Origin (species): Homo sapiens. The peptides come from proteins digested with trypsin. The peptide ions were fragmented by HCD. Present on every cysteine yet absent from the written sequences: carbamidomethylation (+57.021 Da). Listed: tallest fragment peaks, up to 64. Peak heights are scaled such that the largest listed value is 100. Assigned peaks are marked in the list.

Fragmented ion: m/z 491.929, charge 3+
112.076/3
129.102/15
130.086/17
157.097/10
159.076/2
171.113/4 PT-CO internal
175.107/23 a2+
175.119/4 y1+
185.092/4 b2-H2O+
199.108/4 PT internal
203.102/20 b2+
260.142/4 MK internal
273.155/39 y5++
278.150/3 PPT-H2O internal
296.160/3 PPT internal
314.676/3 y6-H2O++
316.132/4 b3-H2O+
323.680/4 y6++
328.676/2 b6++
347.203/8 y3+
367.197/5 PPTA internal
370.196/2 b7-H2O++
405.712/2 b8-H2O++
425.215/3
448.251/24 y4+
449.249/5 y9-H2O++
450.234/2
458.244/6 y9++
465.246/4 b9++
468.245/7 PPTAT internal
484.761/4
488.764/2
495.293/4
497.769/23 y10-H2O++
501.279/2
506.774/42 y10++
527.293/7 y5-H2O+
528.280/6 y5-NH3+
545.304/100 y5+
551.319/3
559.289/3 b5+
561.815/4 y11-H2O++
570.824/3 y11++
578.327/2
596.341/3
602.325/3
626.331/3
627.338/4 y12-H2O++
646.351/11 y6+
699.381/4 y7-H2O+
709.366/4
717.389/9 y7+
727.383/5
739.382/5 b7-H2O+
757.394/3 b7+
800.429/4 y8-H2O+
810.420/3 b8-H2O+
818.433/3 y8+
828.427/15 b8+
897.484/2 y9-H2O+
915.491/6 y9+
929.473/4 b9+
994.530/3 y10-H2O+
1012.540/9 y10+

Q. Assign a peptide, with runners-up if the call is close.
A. TTMKPPTATPTTAR
Assignment confidence: almost certain